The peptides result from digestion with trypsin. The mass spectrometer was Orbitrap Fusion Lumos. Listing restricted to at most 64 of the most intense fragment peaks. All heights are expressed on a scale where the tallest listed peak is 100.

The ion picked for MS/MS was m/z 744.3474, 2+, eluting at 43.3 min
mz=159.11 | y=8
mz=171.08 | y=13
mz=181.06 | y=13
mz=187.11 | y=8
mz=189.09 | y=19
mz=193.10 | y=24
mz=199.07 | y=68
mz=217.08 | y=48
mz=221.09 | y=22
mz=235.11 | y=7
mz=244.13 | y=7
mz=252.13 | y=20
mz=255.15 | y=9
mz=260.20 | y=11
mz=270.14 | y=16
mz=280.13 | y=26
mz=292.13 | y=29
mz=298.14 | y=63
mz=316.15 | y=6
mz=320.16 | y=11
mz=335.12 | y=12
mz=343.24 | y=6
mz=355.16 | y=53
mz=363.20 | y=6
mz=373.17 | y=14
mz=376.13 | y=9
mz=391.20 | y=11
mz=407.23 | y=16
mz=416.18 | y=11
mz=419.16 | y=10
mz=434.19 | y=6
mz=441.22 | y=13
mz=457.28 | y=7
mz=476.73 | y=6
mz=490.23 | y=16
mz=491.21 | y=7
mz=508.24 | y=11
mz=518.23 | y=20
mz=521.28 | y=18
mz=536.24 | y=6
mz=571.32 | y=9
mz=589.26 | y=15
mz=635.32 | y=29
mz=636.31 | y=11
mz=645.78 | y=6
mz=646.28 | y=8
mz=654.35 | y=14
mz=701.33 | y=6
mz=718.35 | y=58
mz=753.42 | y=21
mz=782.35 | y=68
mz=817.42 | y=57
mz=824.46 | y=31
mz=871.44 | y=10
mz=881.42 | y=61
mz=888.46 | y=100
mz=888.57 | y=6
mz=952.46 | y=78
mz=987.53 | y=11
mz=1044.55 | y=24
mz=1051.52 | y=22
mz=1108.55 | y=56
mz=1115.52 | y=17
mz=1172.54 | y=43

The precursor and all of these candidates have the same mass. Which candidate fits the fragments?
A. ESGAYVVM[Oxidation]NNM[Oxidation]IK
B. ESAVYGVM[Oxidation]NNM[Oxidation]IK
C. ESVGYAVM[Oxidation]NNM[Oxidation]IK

It's C: ESVGYAVM[Oxidation]NNM[Oxidation]IK.

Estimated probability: 0.99
Explained peaks: 159.11: int(SV-CO) | 187.11: int(SV) | 189.09: a2 | 193.10: int(GY-CO) | 199.07: b2-H2O | 217.08: b2 | 221.09: int(GY) | 235.11: int(YA) | 244.13: int(SVG) | 260.20: y2 | 292.13: int(GYA) | 298.14: b3-H2O | 316.15: b3 | 320.16: int(VGY) | 343.24: y3-CH4SO | 355.16: b4-H2O | 373.17: b4 | 376.13: int(M[Oxidation]NN) | 391.20: int(VGYA) | 407.23: y3 | 441.22: y7++ | 457.28: y4-CH4SO | 476.73: y8++ | 508.24: a5 | 518.23: b5-H2O | 521.28: y4 | 536.24: b5 | 571.32: y5-CH4SO | 589.26: b6-H2O | 635.32: y5 | 636.31: y11++ | 718.35: y6-CH4SO | 782.35: y6 | 817.42: y7-CH4SO | 881.42: y7 | 888.46: y8-CH4SO | 952.46: y8 | 1051.52: y9-CH4SO | 1108.55: y10-CH4SO | 1115.52: y9 | 1172.54: y10